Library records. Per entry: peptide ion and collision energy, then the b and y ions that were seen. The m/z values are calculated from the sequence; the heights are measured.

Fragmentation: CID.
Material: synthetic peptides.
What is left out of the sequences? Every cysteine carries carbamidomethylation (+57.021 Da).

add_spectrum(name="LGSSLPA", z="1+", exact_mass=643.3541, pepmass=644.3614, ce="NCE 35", peak_list={187.11: (40, "y2"), 258.14: (10, "b3"), 300.19: (20, "y3"), 345.18: (30, "b4"), 387.22: (40, "y4"), 458.26: (999, "b5"), 555.31: (150, "b6")})

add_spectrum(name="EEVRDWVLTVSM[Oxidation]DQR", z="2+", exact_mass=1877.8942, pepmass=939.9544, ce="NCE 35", peak_list={303.18: (574, "y2"), 514.26: (55, "b4"), 532.77: (55, "y9(2+)"), 629.29: (296, "b5"), 652.27: (55, "y5"), 751.34: (37, "y6"), 788.87: (37, "b13(2+)"), 810.91: (999, "y13(2+)"), 852.39: (55, "y7"), 875.43: (185, "y14(2+)"), 914.44: (55, "b7"), 965.47: (55, "y8"), 1027.52: (74, "b8"), 1064.54: (37, "y9"), 1128.57: (37, "b9"), 1227.64: (74, "b10"), 1250.62: (222, "y10"), 1365.65: (37, "y11"), 1461.70: (19, "b12"), 1576.73: (537, "b13"), 1704.79: (19, "b14")})

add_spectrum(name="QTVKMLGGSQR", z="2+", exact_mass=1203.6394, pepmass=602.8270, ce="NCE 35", peak_list={175.12: (40, "y1"), 230.11: (60, "b2"), 303.18: (40, "y2"), 329.18: (80, "b3"), 390.21: (60, "y3"), 438.74: (320, "y8(2+)"), 447.23: (200, "y4"), 457.28: (80, "b4"), 488.27: (360, "y9(2+)"), 504.25: (779, "y5"), 515.77: (40, "b10(2+)"), 538.80: (160, "y10(2+)"), 588.32: (100, "b5"), 617.34: (679, "y6"), 701.40: (120, "b6"), 748.38: (999, "y7"), 758.42: (60, "b7"), 876.47: (420, "y8"), 975.54: (240, "y9"), 1030.54: (40, "b10"), 1076.59: (60, "y10")})

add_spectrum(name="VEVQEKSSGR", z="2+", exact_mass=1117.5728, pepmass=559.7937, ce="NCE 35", peak_list={175.12: (40, "y1"), 229.12: (180, "b2"), 232.14: (10, "y2"), 319.17: (50, "y3"), 328.19: (60, "b3"), 357.20: (60, "b6(2+)"), 396.20: (40, "y7(2+)"), 406.20: (220, "y4"), 444.23: (10, "b8(2+)"), 445.74: (999, "y8(2+)"), 456.25: (20, "b4"), 472.74: (20, "b9(2+)"), 510.26: (160, "y9(2+)"), 534.30: (250, "y5"), 585.29: (40, "b5"), 663.34: (200, "y6"), 713.38: (10, "b6"), 791.40: (230, "y7"), 800.41: (30, "b7"), 890.47: (130, "y8"), 944.47: (20, "b9")})

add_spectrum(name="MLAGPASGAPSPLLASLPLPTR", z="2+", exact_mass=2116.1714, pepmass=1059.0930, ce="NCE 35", peak_list={373.22: (70, "y3"), 470.24: (20, "b5"), 486.30: (20, "y4"), 541.28: (30, "b6"), 583.36: (250, "y5"), 589.37: (10, "y11(2+)"), 628.31: (50, "b7"), 681.41: (30, "y13(2+)"), 685.33: (70, "b8"), 696.44: (80, "y6"), 716.93: (60, "y14(2+)"), 745.44: (50, "y15(2+)"), 756.37: (220, "b9"), 783.47: (140, "y7"), 788.96: (40, "y16(2+)"), 824.48: (20, "y17(2+)"), 853.42: (100, "b10"), 854.51: (130, "y8"), 873.00: (170, "y18(2+)"), 901.51: (320, "y19(2+)"), 937.03: (150, "y20(2+)"), 940.46: (70, "b11"), 967.59: (110, "y9"), 993.57: (90, "y21(2+)"), 1037.51: (160, "b12"), 1080.68: (20, "y10"), 1150.59: (110, "b13"), 1177.73: (170, "y11"), 1263.68: (100, "b14"), 1264.76: (90, "y12"), 1334.71: (60, "b15"), 1361.82: (999, "y13"), 1421.75: (80, "b16"), 1432.85: (110, "y14"), 1489.87: (310, "y15"), 1534.83: (180, "b17"), 1576.91: (150, "y16"), 1631.88: (20, "b18"), 1647.94: (10, "y17"), 1745.00: (100, "y18"), 1842.02: (20, "b20"), 1943.07: (20, "b21")})

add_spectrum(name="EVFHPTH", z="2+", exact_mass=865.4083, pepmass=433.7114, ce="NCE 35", peak_list={156.08: (220, "y1"), 229.12: (150, "b2"), 246.12: (90, "y4(2+)"), 257.12: (80, "y2"), 319.66: (509, "y5(2+)"), 354.18: (999, "y3"), 356.18: (30, "b6(2+)"), 369.19: (120, "y6(2+)"), 376.19: (40, "b3"), 491.24: (170, "y4"), 513.25: (170, "b4"), 638.30: (579, "y5"), 711.35: (110, "b6")})